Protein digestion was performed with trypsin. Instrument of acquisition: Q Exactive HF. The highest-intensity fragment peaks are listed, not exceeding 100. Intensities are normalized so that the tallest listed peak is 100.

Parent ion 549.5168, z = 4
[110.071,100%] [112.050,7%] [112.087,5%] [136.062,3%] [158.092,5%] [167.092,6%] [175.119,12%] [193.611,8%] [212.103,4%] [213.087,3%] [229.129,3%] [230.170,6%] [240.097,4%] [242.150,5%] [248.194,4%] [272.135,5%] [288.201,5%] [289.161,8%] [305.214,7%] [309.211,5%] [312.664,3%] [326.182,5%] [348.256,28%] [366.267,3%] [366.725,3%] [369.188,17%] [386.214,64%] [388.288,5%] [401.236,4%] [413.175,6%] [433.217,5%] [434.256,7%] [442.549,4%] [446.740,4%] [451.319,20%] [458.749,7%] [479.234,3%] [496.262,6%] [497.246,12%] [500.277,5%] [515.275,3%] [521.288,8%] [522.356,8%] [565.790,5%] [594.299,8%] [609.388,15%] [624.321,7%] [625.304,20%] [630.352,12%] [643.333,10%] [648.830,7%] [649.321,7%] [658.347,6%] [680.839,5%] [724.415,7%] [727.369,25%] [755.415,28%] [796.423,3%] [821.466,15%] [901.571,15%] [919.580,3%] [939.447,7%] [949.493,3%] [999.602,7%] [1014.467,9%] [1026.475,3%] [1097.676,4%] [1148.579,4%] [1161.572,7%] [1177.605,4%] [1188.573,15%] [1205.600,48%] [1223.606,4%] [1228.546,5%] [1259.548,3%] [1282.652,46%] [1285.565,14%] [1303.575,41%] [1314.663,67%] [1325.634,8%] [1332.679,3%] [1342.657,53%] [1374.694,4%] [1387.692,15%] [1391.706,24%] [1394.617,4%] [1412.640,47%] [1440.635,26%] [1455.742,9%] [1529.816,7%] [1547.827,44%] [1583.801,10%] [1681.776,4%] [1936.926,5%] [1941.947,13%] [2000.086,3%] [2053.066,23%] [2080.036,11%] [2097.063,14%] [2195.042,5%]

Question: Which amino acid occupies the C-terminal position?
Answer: R = arginine.

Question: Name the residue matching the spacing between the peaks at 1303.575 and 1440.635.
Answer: The interval measures 137.060 and matches histidine (H), residue mass 137.059.

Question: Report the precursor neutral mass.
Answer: Take the m/z, subtract 1.00728, multiply what remains by 4, and you get 2194.038 Da.

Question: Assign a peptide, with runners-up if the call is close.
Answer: [TMTpro]-RRDS[Phospho]DMTGHIQQPGGR
P(correct): 99%
Other possibilities: none close

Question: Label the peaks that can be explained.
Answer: [(110.071, "imm H"), (112.087, "imm R-17"), (158.092, "y1-17"), (175.119, "y1"), (193.611, "y4(2+)"), (212.103, "int. PGG"), (242.150, "int. IQ"), (272.135, "y3-17"), (289.161, "y3"), (305.214, "whole tag"), (309.211, "b2(2+)"), (366.725, "b3(2+)"), (369.188, "y4-17"), (386.214, "y4"), (401.236, "b4-98(2+)"), (446.740, "y8(2+)"), (458.749, "b5-98(2+)"), (497.246, "y5-17"), (625.304, "y6-17"), (755.415, "y7"), (949.493, "y9"), (1014.467, "b5"), (1148.579, "b7-98"), (1205.600, "b8-98"), (1228.546, "b7-18"), (1285.565, "b8-18"), (1303.575, "b8"), (1342.657, "b9-98"), (1412.640, "a9"), (1440.635, "b9"), (1455.742, "b10-98"), (1583.801, "b11-98"), (1681.776, "b11"), (2195.042, "precursor")]